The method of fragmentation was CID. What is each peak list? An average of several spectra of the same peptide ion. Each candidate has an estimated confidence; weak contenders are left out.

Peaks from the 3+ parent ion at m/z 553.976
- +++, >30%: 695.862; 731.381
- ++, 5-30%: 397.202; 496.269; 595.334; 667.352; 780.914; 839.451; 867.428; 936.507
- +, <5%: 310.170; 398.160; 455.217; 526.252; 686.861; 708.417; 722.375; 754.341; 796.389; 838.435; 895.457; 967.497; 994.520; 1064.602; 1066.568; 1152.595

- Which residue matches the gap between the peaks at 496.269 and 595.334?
  The gap equals 99.065 and corresponds to valine (V), which has a residue mass of 99.068.

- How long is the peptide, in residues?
  16 residues long.

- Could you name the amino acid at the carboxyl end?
  Lysine, K.

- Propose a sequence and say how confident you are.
  VVAGPGDKPMIVVSYK
How sure: 0.99

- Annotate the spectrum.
  731.381 -> y14++, 695.862 -> y13++, 667.352 -> y12++, 936.507 -> y8+, 780.914 -> y15++, 397.202 -> y3+, 595.334 -> y5+, 496.269 -> y4+, 839.451 -> y7+, 310.170 -> y2+, 722.375 -> y14-H2O++, 708.417 -> y6+, 1064.602 -> y9+, 686.861 -> y13-H2O++

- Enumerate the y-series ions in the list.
  y2, y3, y4, y5, y6, y7, y8, y9, y12, y13, y14 and y15.

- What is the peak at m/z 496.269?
  The annotation at m/z 496.269 is y4+, which stands for the last 4 residues (VSYK), charge 1+.